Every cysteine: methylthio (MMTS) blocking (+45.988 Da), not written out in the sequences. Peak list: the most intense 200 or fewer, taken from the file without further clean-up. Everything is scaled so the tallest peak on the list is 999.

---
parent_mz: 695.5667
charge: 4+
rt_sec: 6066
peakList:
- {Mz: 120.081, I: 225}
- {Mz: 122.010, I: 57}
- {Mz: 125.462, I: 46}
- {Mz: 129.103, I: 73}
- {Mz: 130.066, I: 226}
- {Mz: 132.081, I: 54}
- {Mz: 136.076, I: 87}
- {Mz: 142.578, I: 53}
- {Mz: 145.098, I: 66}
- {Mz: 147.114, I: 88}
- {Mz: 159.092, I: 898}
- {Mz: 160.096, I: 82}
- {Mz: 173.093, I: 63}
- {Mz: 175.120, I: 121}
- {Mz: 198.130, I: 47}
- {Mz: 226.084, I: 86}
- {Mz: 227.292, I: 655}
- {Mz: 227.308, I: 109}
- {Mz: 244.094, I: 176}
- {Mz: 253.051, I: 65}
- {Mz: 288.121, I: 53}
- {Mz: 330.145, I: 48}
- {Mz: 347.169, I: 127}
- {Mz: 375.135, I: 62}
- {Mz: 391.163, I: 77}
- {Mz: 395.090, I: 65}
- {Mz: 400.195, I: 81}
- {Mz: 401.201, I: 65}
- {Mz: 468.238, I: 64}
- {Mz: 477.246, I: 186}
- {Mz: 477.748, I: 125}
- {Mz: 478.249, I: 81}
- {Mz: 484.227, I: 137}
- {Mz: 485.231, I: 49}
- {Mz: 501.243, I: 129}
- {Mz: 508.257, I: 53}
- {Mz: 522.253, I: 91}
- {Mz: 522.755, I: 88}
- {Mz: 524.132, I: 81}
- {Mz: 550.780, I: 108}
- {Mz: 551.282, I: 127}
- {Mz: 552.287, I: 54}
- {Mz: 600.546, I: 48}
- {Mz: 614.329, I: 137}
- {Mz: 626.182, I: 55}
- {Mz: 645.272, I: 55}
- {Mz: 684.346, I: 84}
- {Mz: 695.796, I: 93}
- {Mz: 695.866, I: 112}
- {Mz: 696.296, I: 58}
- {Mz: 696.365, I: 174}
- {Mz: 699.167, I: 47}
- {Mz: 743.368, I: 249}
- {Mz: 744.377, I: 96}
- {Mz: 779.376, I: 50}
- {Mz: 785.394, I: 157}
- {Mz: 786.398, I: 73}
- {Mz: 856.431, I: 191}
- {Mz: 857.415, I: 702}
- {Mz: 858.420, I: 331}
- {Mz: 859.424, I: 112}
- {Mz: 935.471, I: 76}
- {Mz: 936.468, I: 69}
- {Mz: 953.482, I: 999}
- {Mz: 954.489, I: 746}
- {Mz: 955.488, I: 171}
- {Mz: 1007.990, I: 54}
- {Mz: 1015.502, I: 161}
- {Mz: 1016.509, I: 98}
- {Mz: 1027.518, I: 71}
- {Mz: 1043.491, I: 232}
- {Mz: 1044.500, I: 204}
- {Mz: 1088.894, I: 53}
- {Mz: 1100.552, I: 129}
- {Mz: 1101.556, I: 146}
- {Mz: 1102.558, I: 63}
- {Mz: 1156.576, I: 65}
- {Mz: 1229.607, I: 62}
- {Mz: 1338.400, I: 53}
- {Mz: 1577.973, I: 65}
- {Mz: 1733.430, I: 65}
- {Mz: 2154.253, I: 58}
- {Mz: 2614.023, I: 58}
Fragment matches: 175.120 [y_1 +R] | 347.169 [y_3 +GD] | 484.227 [y_4 +H] | 684.346 [y_6 +SI] | 785.394 [y_7 +T] | 856.431 [y_8 +A] | 953.482 [y_9 +P] | 477.246 [y_9++] | 1100.552 [y_10 +F] | 550.780 [y_10++] | 400.195 [b_4] | 501.243 [b_5 +T] | 614.329 [b_6 +L] | 743.368 [b_7 +E] | 857.415 [b_8 +N] | 1043.491 [b_9 +W] | 522.253 [b_9++] | 1156.576 [b_10 +L] | 330.145 [y_3-NH3] | 935.471 [y_9-H2O] | 468.238 [y_9-H2O++] | 1015.502 [a_9] | 145.098 [internal AT-CO] | 173.093 [internal AT] | 226.084 [internal EN-H2O] | 244.094 [internal EN] | 288.121 [internal ADT] | 375.135 [internal MNE] | 391.163 [internal NEF] | 395.090 [internal CMN] | 524.132 [internal CMNE] | 120.081 [immonium F] | 159.092 [immonium W] | 160.096 [immonium W isotope] | 477.748 [y_9++ isotope] | 478.249 [y_9++ 2nd isotope] | 485.231 [y_4 isotope] | 522.755 [b_9++ isotope] | 551.282 [y_10++ isotope] | 744.377 [b_7 isotope] | 786.398 [y_7 isotope] | 858.420 [b_8 isotope] | 859.424 [b_8 2nd isotope] | 936.468 [y_9-H2O isotope] | 954.489 [y_9 isotope] | 955.488 [y_9 2nd isotope] | 1016.509 [a_9 isotope] | 1044.500 [b_9 isotope] | 1101.556 [y_10 isotope] | 1102.558 [y_10 2nd isotope]
Putative peptide: RGADTLENWLCMNEFPATSIHGDR
ID confidence: 99%
Modified residues: only the fixed ones
Molecular formula: C117H179N35O38S3
Precursor mass error: +2.3 ppm
Share of listed intensity explained: 75%
Backbone bonds with an ion: 15 of 23
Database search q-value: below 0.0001
Neutral mass: 2778.238 Da

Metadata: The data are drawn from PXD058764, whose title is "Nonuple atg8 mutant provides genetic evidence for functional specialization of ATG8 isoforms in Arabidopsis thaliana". The sample analysed here came from Arabidopsis thaliana. Sample details: strain: Col-0; material: seedlings, 7-day-old; extract: streptavidin pull-down of biotinylated proteins, on-bead trypsin digest. Proteins were digested with trypsin. The spectra come from Orbitrap Exploris 480, and fragmentation was by HCD.